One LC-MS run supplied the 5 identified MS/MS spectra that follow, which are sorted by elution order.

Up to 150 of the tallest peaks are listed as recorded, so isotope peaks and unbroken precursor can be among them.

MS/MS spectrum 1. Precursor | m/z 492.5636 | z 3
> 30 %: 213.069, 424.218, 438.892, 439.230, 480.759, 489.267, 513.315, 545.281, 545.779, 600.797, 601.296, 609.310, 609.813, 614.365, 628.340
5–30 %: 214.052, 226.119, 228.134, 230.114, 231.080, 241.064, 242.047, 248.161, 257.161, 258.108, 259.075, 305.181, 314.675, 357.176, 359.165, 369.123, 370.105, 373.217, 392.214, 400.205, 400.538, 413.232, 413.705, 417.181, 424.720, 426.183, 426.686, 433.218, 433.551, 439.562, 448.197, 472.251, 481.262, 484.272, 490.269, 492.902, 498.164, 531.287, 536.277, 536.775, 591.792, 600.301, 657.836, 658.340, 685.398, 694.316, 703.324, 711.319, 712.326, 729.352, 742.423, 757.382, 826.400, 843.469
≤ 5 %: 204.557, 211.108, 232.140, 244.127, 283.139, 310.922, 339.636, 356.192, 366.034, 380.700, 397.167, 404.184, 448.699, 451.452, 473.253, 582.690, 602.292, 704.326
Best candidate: C(cam)PQELSRDPSGTK with an M+1 precursor 0.85; else C(cam)PQ(deam)ELSRDPSGTK 0.05
A deamidated peptide is hard to tell from a heavier isotope of the unmodified one.
Protein: Condensin complex subunit 1 (NCAPD2, Q15021) | Precursor neutral mass: 1474.669 Da (M+1 peak)
Peak labels (best match):
internal PQ	226.12
internal QE-CO	230.11
y2+	248.16
internal QE	258.11
y3+	305.18
internal SRD	359.17
b3-NH3+	369.12
y7++	380.70
y4+	392.21
y8++	424.22
y8++ isotope	424.72
y12+++	438.89
y12+++ isotope	439.23
y12+++ 2nd isotope	439.56
y9-NH3++	472.25
y9++	480.76
y9++ isotope	481.26
y5+	489.27
y5+ isotope	490.27
b4-NH3+	498.16
y10-H2O++	536.28
y10-H2O++ isotope	536.78
y10++	545.28
y10++ isotope	545.78
y11-H2O++	600.30
y11-NH3++	600.80
y11-NH3++ isotope	601.30
y11++	609.31
y11++ isotope	609.81
y12++	657.84
y12++ isotope	658.34

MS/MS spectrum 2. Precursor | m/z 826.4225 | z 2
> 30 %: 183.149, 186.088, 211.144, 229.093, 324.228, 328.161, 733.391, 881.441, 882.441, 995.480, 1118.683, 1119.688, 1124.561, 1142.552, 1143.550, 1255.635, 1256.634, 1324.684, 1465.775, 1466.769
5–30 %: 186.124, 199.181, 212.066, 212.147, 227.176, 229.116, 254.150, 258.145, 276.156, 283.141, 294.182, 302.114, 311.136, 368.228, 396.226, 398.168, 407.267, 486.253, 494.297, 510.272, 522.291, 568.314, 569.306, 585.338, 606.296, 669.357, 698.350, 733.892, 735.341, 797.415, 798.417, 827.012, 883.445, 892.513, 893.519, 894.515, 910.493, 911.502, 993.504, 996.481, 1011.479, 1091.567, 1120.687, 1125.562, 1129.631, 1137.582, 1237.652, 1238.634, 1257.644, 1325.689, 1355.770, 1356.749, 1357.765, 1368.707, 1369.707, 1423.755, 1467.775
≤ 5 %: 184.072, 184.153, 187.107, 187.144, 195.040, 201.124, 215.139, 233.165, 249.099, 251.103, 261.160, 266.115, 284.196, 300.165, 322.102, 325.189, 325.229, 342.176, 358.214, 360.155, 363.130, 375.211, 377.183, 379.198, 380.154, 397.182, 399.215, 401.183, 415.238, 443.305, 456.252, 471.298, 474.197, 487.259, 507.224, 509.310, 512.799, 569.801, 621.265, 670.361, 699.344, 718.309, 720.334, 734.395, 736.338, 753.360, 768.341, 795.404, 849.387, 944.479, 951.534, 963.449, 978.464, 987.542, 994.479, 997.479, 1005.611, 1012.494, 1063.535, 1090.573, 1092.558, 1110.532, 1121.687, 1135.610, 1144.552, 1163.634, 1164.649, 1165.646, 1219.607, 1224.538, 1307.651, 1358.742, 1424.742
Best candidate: GQPIIFNPDFFVEK with an M+1 precursor 0.90
Protein: Rho GTPase-activating protein 19 (ARHGAP19, Q14CB8) | Precursor neutral mass: 1650.830 Da (M+1 peak)
Peak labels:
b2+	186.09
y2-H2O+	258.15
b3-NH3+	266.12
y2+	276.16
b3+	283.14
internal PII	324.23
internal PII isotope	325.23
internal PDF	360.16
a4+	368.23
b4-NH3+	379.20
b4+	396.23
internal PIIF	471.30
internal FNPD	474.20
internal PDFF	507.22
b5+	509.31
y4+	522.29
internal PIIFN	585.34
internal PDFFV	606.30
y5+	669.36
y5+ isotope	670.36
y12++	733.39
y12++ isotope	733.89
y12++ 2nd isotope	734.40
y13++	797.42
y7+	881.44
y7+ isotope	882.44
y7+ 2nd isotope	883.45
y8-NH3+	978.46
y8+	995.48
y8+ isotope	996.48
y8+ 2nd isotope	997.48
y9+	1142.55
y9+ isotope	1143.55
y9+ 2nd isotope	1144.55
y10+	1255.64
y10+ isotope	1256.63
y10+ 2nd isotope	1257.64
y11+	1368.71
y11+ isotope	1369.71
y12+	1465.78
y12+ isotope	1466.77
y12+ 2nd isotope	1467.78

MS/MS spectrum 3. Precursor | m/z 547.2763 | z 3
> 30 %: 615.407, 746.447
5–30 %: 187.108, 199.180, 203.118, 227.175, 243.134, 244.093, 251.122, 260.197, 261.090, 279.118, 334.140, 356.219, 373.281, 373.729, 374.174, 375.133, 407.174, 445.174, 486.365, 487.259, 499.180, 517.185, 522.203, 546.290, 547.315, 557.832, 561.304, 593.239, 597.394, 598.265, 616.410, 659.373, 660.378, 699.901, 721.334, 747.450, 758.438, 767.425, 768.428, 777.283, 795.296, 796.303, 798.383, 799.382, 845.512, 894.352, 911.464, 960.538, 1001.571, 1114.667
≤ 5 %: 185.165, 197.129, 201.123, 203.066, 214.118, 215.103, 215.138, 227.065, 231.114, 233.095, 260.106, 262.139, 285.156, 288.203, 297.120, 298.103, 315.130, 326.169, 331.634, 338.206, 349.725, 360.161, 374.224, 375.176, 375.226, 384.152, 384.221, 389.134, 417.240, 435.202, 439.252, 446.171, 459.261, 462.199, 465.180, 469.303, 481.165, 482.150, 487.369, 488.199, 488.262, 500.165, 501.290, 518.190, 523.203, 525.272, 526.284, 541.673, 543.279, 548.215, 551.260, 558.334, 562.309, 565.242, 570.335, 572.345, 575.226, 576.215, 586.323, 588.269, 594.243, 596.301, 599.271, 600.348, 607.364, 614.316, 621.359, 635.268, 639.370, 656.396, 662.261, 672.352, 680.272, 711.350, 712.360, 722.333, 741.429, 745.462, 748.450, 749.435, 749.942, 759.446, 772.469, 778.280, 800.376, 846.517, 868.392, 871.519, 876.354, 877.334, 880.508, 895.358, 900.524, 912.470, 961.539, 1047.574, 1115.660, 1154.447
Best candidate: FMQDASDVMQ(deam)LLLK 0.99
Precursor mass error: +4.5 ppm | Protein: Importin-5 (IPO5, O00410) | Precursor neutral mass: 1638.807 Da
Peak labels:
internal DV-CO	187.11
internal LL-CO	199.18
internal SD	203.07
internal DV	215.10
internal Q(deam)L-CO	215.14
internal LL	227.18
internal VM	231.11
internal MQ(deam)-CO	233.10
internal Q(deam)L	243.13
internal QD	244.09
a2+	251.12
internal MQ	260.11
y2+	260.20
internal MQ(deam)	261.09
b2+	279.12
internal QDA	315.13
internal Q(deam)LL	356.22
internal VMQ(deam)	360.16
y3+	373.28
y6++	373.73
internal MQ(deam)L	374.17
internal MQD	375.13
internal MQ(deam)L isotope	375.18
b3+	407.17
internal MQDA	446.17
internal Q(deam)LLL	469.30
y4+	486.37
internal MQ(deam)LL	487.26
y4+ isotope	487.37
internal MQ(deam)LL isotope	488.26
b4+	522.20
b4+ isotope	523.20
a5+	565.24
b5-H2O+	575.23
b5-NH3+	576.22
b5+	593.24
b5+ isotope	594.24
y5+	615.41
y5+ isotope	616.41
b6-H2O+	662.26
y12-H2O++	672.35
b6+	680.27
y6+	746.45
y6+ isotope	747.45
y6+ 2nd isotope	748.45
b7-H2O+	777.28
b7-H2O+ isotope	778.28
b7+	795.30
b7+ isotope	796.30
y7+	845.51
y7+ isotope	846.52
b8-H2O+	876.35
b8-NH3+	877.33
y8+	960.54
y8+ isotope	961.54
y9+	1047.57
b10+	1154.45

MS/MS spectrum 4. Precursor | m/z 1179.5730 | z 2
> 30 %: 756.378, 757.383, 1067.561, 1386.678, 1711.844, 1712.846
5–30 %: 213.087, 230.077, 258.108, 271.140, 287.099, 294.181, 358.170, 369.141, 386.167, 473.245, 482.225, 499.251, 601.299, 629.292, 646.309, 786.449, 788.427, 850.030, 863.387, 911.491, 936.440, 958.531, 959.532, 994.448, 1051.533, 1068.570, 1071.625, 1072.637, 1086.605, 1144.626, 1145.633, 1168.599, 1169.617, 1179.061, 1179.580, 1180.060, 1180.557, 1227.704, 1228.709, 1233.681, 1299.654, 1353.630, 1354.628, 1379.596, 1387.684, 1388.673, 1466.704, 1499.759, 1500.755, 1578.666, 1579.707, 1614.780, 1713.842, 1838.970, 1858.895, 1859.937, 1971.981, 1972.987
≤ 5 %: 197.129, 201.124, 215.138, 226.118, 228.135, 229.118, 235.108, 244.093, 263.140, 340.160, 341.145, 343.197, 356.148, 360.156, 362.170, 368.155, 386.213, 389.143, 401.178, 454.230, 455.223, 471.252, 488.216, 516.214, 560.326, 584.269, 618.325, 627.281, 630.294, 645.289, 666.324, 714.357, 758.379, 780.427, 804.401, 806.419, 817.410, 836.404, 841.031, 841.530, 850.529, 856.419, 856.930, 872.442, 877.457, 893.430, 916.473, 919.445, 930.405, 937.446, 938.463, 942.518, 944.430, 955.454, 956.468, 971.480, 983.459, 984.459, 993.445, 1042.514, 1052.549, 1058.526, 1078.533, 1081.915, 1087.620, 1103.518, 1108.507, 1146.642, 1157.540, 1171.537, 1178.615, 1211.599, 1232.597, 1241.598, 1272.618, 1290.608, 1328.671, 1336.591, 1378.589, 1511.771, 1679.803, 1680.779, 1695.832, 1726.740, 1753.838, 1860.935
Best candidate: DNGVLFPDISMTPTIPWSPNR with an M+1 precursor 0.90
Protein: Probable helicase with zinc finger domain (HELZ, P42694) | Precursor neutral mass: 2357.131 Da (M+1 peak)
Peak labels:
internal TI-H2O	197.13
internal IS	201.12
internal PD	213.09
internal TI	215.14
internal DI	229.12
b2+	230.08
internal NGV	271.14
b3+	287.10
a4+	358.17
internal FPD	360.16
b4-H2O+	368.16
b4-NH3+	369.14
b4+	386.17
y3+	386.21
a5+	471.25
y4+	473.25
b5-NH3+	482.23
b5+	499.25
a6+	618.33
b6-NH3+	629.29
b6-NH3+ isotope	630.29
internal PDISMT	645.29
b6+	646.31
y6+	756.38
y6+ isotope	757.38
y15++	856.42
b9+	971.48
b10+	1058.53
y9+	1067.56
y9+ isotope	1068.57
y10+	1168.60
b11-H2O+	1171.54
b12+	1290.61
y11+	1299.65
y12+	1386.68
y12+ isotope	1387.68
y13+	1499.76
y13+ isotope	1500.76
y14+	1614.78
y15+	1711.84
y15+ isotope	1712.85
y15+ 2nd isotope	1713.84
y16+	1858.90
b18+	1971.98
b18+ isotope	1972.99

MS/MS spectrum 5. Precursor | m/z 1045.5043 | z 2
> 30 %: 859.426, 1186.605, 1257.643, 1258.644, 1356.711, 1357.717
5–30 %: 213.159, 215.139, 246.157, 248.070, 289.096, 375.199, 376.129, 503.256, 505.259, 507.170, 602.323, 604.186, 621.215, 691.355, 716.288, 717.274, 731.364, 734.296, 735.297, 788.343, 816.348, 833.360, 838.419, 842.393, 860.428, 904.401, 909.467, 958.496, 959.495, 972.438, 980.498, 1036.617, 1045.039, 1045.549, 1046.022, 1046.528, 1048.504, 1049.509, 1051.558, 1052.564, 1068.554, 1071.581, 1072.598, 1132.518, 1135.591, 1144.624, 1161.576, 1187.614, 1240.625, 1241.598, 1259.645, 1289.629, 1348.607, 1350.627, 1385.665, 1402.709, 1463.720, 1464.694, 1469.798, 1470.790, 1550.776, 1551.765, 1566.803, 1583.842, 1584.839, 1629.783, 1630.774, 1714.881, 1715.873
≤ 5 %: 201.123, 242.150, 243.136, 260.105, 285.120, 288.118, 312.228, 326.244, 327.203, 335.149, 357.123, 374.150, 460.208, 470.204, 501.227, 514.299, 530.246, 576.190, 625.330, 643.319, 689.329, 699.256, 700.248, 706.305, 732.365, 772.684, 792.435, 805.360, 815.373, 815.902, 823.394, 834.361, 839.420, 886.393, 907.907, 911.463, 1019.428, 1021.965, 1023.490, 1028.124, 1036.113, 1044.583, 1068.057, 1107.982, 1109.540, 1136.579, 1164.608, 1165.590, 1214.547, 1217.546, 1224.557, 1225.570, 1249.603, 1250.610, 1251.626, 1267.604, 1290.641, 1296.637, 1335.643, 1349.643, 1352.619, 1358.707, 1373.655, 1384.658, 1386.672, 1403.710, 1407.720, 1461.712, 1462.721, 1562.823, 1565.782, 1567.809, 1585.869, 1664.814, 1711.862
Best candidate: SC(cam)QMNLVADLVQEVQQ(deam)AR 0.95
Precursor mass error: +0.4 ppm | Protein: FAS-associated death domain protein (FADD, Q13158) | Precursor neutral mass: 2088.994 Da
Peak labels:
internal LV	213.16
y2+	246.16
b2+	248.07
internal QM	260.11
internal C(cam)Q	289.10
internal NLV	327.20
internal QMN	374.15
y3+	375.20
b3+	376.13
y4+	503.26
b4+	507.17
y5+	602.32
b5-NH3+	604.19
b5+	621.22
a6+	706.31
b6-H2O+	716.29
b6-NH3+	717.27
y6+	731.36
y6+ isotope	732.37
b6+	734.30
b6+ isotope	735.30
b7+	833.36
b7+ isotope	834.36
y7-NH3+	842.39
y7+	859.43
y7+ isotope	860.43
b8-H2O+	886.39
b8+	904.40
y8+	958.50
y8+ isotope	959.50
b9+	1019.43
y9+	1071.58
b10+	1132.52
y10+	1186.61
y10+ isotope	1187.61
b11-NH3+	1214.55
y11-NH3+	1240.63
y11+	1257.64
y11+ isotope	1258.64
y11+ 2nd isotope	1259.65
y12+	1356.71
y12+ isotope	1357.72
y13+	1469.80
y13+ isotope	1470.79
y14-NH3+	1566.80
y14-NH3+ isotope	1567.81
y14+	1583.84
y14+ isotope	1584.84
y15+	1714.88
y15+ isotope	1715.87

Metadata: The origin of the sample is Homo sapiens. Sample details: run type: fraction series; material: cell lysate tryptic digest; method: 2D SCX-RP UHPLC-MS/MS, long gradients; fraction: SCX 20 mM salt step. Cleavage enzyme: trypsin. How were the ions fragmented? By HCD.